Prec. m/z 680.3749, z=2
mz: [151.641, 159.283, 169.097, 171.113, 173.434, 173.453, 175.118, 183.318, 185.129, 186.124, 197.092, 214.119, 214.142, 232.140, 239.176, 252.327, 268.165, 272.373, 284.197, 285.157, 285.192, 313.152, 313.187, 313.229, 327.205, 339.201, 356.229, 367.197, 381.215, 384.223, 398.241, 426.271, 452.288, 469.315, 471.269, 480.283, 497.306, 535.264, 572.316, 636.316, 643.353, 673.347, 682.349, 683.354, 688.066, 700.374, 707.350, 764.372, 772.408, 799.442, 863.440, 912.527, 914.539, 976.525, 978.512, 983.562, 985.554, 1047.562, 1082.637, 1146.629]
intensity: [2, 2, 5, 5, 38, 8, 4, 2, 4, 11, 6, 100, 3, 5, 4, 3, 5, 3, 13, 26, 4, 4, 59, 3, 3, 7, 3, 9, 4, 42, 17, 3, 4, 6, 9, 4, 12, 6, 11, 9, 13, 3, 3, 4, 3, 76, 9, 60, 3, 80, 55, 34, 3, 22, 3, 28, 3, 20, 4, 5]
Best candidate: VNVAIVGATGM(+15.99)VGR (firm, 99%)
Mods: oxidation on M11 | Formula: C57H102N18O18S | Backbone bonds with an ion: 10 of 13 | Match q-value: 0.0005 | Taxon: Clostridioides difficile | Precursor neutral mass: 1358.735 Da
Ions assigned: 175.118 [y1]; 232.140 [y2]; 535.264 [y5]; 636.316 [y6]; 707.350 [y7]; 764.372 [y8]; 863.440 [y9]; 976.525 [y10]; 1047.562 [y11]; 1146.629 [y12]; 214.119 [b2]; 313.187 [b3]; 384.223 [b4]; 497.306 [b5]; 471.269 [y5-CH4SO]; 572.316 [y6-CH4SO]; 643.353 [y7-CH4SO]; 700.374 [y8-CH4SO]; 799.442 [y9-CH4SO]; 912.527 [y10-CH4SO]; 983.562 [y11-CH4SO]; 1082.637 [y12-CH4SO]; 197.092 [b2-NH3]; 367.197 [b4-NH3]; 480.283 [b5-NH3]; 186.124 [a2]; 285.192 [a3]; 356.229 [a4]; 469.315 [a5]; 171.113 [internal-VA]; 185.129 [internal-AI]; 284.197 [internal-VAI]; 285.157 [internal-NVA]; 398.241 [internal-NVAI]

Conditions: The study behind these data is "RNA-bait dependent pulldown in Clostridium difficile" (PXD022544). Taxonomy: Clostridioides difficile 630. Protein digestion was performed with trypsin. The fragmentation method was HCD, and the measurements were made on Orbitrap Fusion.